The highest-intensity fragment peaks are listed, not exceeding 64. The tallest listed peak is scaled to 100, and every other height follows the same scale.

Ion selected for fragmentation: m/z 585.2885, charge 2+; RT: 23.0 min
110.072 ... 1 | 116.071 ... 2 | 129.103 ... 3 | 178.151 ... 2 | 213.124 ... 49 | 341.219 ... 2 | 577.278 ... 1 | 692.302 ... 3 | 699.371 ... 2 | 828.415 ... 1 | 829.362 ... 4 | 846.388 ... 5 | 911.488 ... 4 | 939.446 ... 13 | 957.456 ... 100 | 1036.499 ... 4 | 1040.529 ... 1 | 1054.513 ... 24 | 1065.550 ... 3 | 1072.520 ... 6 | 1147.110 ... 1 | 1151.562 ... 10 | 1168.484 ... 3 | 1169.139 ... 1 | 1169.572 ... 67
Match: EEYNRHKPP
Match probability: 0.99
Modifications: none; Formula: C51H76N16O16; Theoretical neutral mass: 1168.5625 Da; Intensity explained: 88%; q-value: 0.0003; From protein: Eukaryotic elongation factor 2 kinase (EEF2K, O00418); Position in protein: 196-204; Organism: Homo sapiens; Precursor neutral mass: 1168.562 Da
Peak labels:
imm H: 110.072
y_1: 116.071
y_2: 213.124
y_3: 341.219
b_5: 692.302
b_6: 829.362
y_7: 911.488
b_7-H2O: 939.446
b_7: 957.456
b_8-H2O: 1036.499
y_8: 1040.529
b_8: 1054.513
precursor: 1169.572

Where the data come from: The sample was taken from Homo sapiens. Sample conditions: strain: HCT116; material: colon cancer cells. Prep note: protease digestion skipped. The experiment used Orbitrap Fusion Lumos as its mass spectrometer.